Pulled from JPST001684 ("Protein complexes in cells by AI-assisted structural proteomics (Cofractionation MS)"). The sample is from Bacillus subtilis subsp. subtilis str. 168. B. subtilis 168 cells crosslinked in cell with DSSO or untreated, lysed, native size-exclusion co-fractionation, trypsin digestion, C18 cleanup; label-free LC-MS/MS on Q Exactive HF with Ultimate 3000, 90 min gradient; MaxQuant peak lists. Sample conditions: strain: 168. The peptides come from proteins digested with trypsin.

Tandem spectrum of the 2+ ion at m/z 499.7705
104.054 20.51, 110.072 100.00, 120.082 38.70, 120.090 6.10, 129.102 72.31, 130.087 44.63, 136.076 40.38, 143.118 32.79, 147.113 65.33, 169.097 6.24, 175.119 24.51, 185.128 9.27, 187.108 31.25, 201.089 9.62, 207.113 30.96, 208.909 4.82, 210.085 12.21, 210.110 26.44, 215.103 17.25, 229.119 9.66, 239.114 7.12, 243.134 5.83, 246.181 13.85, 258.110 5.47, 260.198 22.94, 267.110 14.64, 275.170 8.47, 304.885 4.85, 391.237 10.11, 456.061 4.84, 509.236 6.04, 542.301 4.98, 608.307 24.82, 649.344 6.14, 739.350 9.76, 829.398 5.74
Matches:
1. HEELVMLK (very strong, 99%)
Formula: C44H75N11O13S
Calculated monoisotopic mass: 997.5267 Da
Precursor error: -0.2 ppm
Backbone bonds with an ion: 5 of 7
Source protein: Uncharacterized protein YfmG (yfmG, O34722)
Location: 163-170
Protein's organism: Bacillus subtilis
Measured neutral mass: 997.526 Da
Residues the ladder does not order: H1-E2, E3-L4
Fragment matches: 147.113 is y1 | 260.198 is y2 | 391.237 is y3 | 267.110 is b2 | 509.236 is b4 | 608.307 is b5 | 739.350 is b6 | 129.102 is y1-18 | 130.087 is y1-17 | 239.114 is a2 | 243.134 is int. EL | 104.054 is Imm-M | 110.072 is Imm-H